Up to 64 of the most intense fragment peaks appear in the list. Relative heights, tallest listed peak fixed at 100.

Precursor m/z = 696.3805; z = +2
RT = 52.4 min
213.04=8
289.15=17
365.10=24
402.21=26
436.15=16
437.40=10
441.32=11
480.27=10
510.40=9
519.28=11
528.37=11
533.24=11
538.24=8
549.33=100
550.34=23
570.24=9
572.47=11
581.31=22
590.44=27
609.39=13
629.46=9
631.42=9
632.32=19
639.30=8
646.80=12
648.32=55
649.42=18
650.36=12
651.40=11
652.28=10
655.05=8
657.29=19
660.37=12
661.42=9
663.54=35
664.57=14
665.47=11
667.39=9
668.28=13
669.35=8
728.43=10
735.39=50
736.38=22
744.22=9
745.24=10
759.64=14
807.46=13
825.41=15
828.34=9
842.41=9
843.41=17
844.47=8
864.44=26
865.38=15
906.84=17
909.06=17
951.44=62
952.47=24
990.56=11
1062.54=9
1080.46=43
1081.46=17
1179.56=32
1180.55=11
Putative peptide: VLVESESVFLNR (high, 99%)
PTMs: none; Elemental formula: C62H102N16O20; Calculated monoisotopic mass: 1390.7456 Da; Error: +0.6 ppm; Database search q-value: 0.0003; From protein: Cell division control protein (TCDM_09073, V5AQX1); Protein positions: 459-470; Protein's organism: Trypanosoma cruzi; Residues whose order the peaks leave open: N11-R12
Labelled peaks:
- b2, 213.04
- y2, 289.15
- y3, 402.21
- b4, 441.32
- b5, 528.37
- y4, 549.33
- y4 13C, 550.34
- y10^2, 590.44
- b6-18, 639.30
- y11^2, 646.80
- y5, 648.32
- y5 13C, 649.42
- b6, 657.29
- y6, 735.39
- y6 13C, 736.38
- b8-18, 825.41
- b8, 843.41
- b8 13C, 844.47
- y7, 864.44
- y7 13C, 865.38
- y8, 951.44
- y8 13C, 952.47
- b9, 990.56
- y9, 1080.46
- y9 13C, 1081.46
- y10, 1179.56
- y10 13C, 1180.55

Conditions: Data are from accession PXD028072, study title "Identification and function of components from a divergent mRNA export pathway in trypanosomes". The sample analysed here came from Trypanosoma cruzi Dm28c. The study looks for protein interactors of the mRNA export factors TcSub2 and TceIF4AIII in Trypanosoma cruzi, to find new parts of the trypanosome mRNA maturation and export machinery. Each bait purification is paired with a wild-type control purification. Experimental condition: strain: Dm28c; treatment: pull-down bait TcSub2. The proteins were cleaved with trypsin. Mass spectrometer: LTQ Orbitrap XL ETD. Low-resolution MS/MS; allow 0.5 m/z on fragment masses.